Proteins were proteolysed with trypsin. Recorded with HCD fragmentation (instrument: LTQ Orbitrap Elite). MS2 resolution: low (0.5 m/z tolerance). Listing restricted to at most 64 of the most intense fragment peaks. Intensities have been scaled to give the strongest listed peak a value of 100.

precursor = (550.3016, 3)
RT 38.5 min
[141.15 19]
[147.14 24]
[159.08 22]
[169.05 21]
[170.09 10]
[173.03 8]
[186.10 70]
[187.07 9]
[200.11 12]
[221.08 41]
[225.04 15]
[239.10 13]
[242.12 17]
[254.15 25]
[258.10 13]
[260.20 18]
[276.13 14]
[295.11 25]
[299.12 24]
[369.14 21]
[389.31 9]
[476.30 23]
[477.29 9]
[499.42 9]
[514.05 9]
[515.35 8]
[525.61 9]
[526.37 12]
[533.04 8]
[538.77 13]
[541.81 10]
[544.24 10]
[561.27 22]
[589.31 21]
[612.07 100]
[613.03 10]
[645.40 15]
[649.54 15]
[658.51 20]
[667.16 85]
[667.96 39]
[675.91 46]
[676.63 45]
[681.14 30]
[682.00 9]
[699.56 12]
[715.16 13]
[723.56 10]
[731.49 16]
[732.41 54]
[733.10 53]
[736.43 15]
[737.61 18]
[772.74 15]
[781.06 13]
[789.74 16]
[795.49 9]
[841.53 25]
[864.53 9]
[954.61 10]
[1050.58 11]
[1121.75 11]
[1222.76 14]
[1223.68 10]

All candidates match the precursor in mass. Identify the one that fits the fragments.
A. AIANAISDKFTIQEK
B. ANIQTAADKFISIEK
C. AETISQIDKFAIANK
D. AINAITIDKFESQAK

Best fit: B
b and y ions that find a matching peak: 4 for A, 21 for B, 2 for C and 8 for D.

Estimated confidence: 0.99
Annotation: 147.14 (y1), 169.05 (b2-17), 186.10 (b2), 258.10 (y2-18), 276.13 (y2), 299.12 (b3), 389.31 (y3), 476.30 (y4), 477.29 (y4 isotope), 561.27 (y10^2+), 589.31 (y5), 612.07 (y11^2+), 675.91 (y12^2+), 723.56 (y13-18^2+), 732.41 (y13^2+), 736.43 (y6), 789.74 (y14^2+), 864.53 (y7), 1050.58 (y9), 1121.75 (y10), 1222.76 (y11), 1223.68 (y11 isotope)